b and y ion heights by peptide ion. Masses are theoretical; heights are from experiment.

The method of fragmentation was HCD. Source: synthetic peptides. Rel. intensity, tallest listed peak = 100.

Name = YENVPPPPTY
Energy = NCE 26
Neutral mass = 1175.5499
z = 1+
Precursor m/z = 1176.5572
283.1288 ... 1 = y2+; 293.1132 ... 1 = b2+; 380.1816 ... 1 = y3+; 407.1561 ... 2 = b3+; 477.2344 ... 13 = y4+; 506.2245 ... 1 = b4+; 574.2871 ... 11 = y5+; 603.2773 ... 4 = b5+;
671.3399 ... 100 = y6+; 700.3301 ... 3 = b6+; 770.4083 ... 1 = y7+; 797.3828 ... 1 = b7+; 894.4356 ... 1 = b8+

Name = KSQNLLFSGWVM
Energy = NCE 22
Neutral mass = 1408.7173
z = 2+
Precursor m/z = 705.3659
150.0583 ... 20 = y1+; 249.1267 ... 72 = y2+; 344.1928 ... 1 = b3+; 416.2398 ... 1 = b7++; 435.2061 ... 4 = y3+; 458.2358 ... 2 = b4+; 488.2665 ... 2 = b9++; 492.2275 ... 3 = y4+;
571.3198 ... 18 = b5+; 579.2595 ... 11 = y5+; 581.3062 ... 71 = b10++; 630.8404 ... 67 = b11++; 684.4039 ... 33 = b6+; 726.3279 ... 16 = y6+; 831.4723 ... 29 = b7+; 839.4120 ... 8 = y7+;
918.5043 ... 11 = b8+; 952.4961 ... 1 = y8+; 975.5258 ... 32 = b9+; 1161.6051 ... 100 = b10+; 1260.6736 ... 18 = b11+

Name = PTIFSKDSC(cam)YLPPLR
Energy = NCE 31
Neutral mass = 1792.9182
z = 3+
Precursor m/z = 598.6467
175.1190 ... 5 = y1+; 193.1315 ... 1 = y3++; 199.1077 ... 17 = b2+; 241.6579 ... 13 = y4++; 288.2030 ... 1 = y2+; 298.2000 ... 1 = y5++; 312.1918 ... 5 = b3+; 385.2558 ... 10 = y3+;
395.2107 ... 1 = b7++; 438.7267 ... 1 = b8++; 459.2602 ... 3 = b4+; 459.7469 ... 1 = y7++; 482.3085 ... 100 = y4+; 518.7421 ... 3 = b9++; 546.2922 ... 1 = b5+; 595.3926 ... 15 = y5+;
600.2737 ... 3 = b10++; 624.8239 ... 6 = y10++; 656.8157 ... 1 = b11++; 668.3399 ... 11 = y11++; 674.3872 ... 1 = b6+; 741.8741 ... 19 = y12++; 758.4559 ... 9 = y6+; 789.4141 ... 3 = b7+;
798.4161 ... 16 = y13++; 848.9400 ... 14 = y14++; 876.4462 ... 1 = b8+; 918.4866 ... 3 = y7+; 1005.5186 ... 5 = y8+; 1036.4768 ... 3 = b9+; 1120.5455 ... 8 = y9+; 1199.5402 ... 4 = b10+;
1248.6405 ... 2 = y10+; 1312.6241 ... 1 = b11+; 1335.6726 ... 3 = y11+; 1482.7410 ... 1 = y12+

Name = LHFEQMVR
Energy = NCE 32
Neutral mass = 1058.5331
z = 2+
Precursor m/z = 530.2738
175.1190 ... 11 = y1+; 251.1503 ... 49 = b2+; 274.1874 ... 1 = y2+; 398.2187 ... 6 = b3+; 473.7318 ... 61 = y7++; 533.2864 ... 9 = y4+; 662.3290 ... 23 = y5+; 786.3604 ... 1 = b6+;
809.3975 ... 100 = y6+; 946.4564 ... 3 = y7+

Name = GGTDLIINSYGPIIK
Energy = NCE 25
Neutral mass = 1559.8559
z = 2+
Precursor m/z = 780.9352
115.0502 ... 1 = b2+; 147.1128 ... 6 = y1+; 216.0979 ... 2 = b3+; 260.1969 ... 6 = y2+; 331.1248 ... 13 = b4+; 444.2089 ... 33 = b5+; 470.3337 ... 12 = y4+; 527.3552 ... 16 = y5+;
557.2930 ... 34 = b6+; 559.3344 ... 1 = y10++; 615.8765 ... 1 = y11++; 670.3770 ... 12 = b7+; 690.4185 ... 11 = y6+; 777.4505 ... 16 = y7+; 784.4199 ... 2 = b8+; 871.4520 ... 2 = b9+;
891.4935 ... 55 = y8+; 1004.5775 ... 100 = y9+; 1034.5153 ... 2 = b10+; 1091.5367 ... 2 = b11+; 1117.6616 ... 45 = y10+; 1230.7456 ... 6 = y11+; 1301.6736 ... 2 = b13+; 1345.7726 ... 2 = y12+;
1414.7577 ... 2 = b14+

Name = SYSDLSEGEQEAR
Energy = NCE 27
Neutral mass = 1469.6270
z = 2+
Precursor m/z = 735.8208
175.1190 ... 16 = y1+; 246.1561 ... 7 = y2+; 251.1026 ... 35 = b2+; 338.1347 ... 10 = b3+; 375.1987 ... 6 = y3+; 453.1616 ... 23 = b4+; 503.2572 ... 9 = y4+; 566.2457 ... 11 = b5+;
610.7731 ... 7 = y11++; 632.2998 ... 6 = y5+; 689.3213 ... 50 = y6+; 818.3639 ... 36 = y7+; 905.3959 ... 100 = y8+; 1018.4800 ... 23 = y9+; 1133.5070 ... 17 = y10+; 1220.5389 ... 33 = y11+

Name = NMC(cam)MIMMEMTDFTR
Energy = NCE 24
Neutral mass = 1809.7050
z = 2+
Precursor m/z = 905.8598
175.1190 ... 29 = y1+; 406.1213 ... 27 = b3+; 537.1618 ... 29 = b4+; 538.2620 ... 7 = y4+; 639.3097 ... 18 = y5+; 650.2459 ... 26 = b5+; 770.3502 ... 27 = y6+; 783.3181 ... 8 = y12++;
899.3928 ... 22 = y7+; 1030.4332 ... 52 = y8+; 1161.4738 ... 100 = y9+; 1274.5577 ... 44 = y10+; 1405.5983 ... 22 = y11+; 1565.6289 ... 11 = y12+